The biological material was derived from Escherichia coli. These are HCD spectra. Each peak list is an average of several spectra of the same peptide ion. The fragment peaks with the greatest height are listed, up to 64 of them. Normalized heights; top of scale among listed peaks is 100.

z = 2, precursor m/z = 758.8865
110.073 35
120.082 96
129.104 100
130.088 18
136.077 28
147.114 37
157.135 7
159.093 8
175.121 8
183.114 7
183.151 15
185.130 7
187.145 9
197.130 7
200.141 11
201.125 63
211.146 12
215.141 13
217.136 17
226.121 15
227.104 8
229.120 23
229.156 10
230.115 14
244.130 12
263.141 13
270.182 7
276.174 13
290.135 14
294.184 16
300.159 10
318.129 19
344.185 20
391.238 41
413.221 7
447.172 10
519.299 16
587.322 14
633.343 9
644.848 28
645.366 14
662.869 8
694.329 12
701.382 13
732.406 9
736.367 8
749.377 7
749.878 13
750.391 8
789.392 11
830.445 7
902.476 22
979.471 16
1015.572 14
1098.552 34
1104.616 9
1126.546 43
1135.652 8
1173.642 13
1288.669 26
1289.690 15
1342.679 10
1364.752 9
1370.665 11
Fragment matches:
- y1+, 147.114
- y2+, 294.184
- y3+, 391.238
- y12+, 1288.669
- y12++, 644.848
- y13++, 701.382
- b2+, 229.120
- b10+, 979.471
- b11+, 1126.546
- b13+, 1370.665
- y1-H2O+, 129.104
- y1-NH3+, 130.088
- y2-H2O+, 276.174
- a2+, 201.125
- a11+, 1098.552
- a13+, 1342.679
- precursor-H2O++, 749.878
- internal ATG, 230.115
- imm. F, 120.082
- precursor-H2O++ isotope, 750.391
- y12+ isotope, 1289.690
Hits:
- DLDGTILATGFPFK and a sodium ion in place of a proton (+21.982 Da), position not fixed by the fragments: firm, 99%
Protein: Nus factor SuhB (suhB, P0ADG4)